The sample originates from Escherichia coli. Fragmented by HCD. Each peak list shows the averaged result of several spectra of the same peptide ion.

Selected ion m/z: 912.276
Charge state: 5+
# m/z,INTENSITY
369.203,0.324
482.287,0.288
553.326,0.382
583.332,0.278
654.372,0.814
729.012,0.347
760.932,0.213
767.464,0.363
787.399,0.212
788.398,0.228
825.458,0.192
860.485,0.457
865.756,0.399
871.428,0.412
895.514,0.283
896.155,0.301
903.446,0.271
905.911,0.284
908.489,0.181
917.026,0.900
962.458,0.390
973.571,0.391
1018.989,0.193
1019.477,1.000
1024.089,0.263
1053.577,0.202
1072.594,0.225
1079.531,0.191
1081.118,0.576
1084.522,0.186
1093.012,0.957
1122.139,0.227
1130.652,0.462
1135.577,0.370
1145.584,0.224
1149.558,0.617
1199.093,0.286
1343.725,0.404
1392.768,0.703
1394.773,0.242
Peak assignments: 369.203 -> y3, 482.287 -> y4, 553.326 -> y5, 654.372 -> y6, 729.012 -> b22+++, 760.932 -> y14++, 767.464 -> y7, 860.485 -> y16++, 871.428 -> b26+++, 895.514 -> y8, 905.911 -> b19++, 917.026 -> y17++, 962.458 -> b20++, 973.571 -> y18++, 1019.477 -> b21++, 1024.089 -> y19++, 1053.577 -> y10, 1072.594 -> y20-NH3++, 1081.118 -> y20++, 1093.012 -> b22++, 1122.139 -> y21-NH3++, 1130.652 -> y21++, 1149.558 -> b23++, 1199.093 -> b24++, 1392.768 -> y13
Proposed peptides: {"MDGN[+0.9840]KQEAALGAGAAHSEALNFIVNTILAQKPELSAQLTAIGHR": "85%"}
Calculated mass: 4556.3446 Da
Intensity explained: 75%
Bonds covered: 19 of 43
Protein match: Acetate kinase (ackA, P0A6A3)
Protein's organism: Escherichia coli
Order not fixed by the main ion series: M1-A19, A29-Q30, P32-L34, S35-A36, G42-R44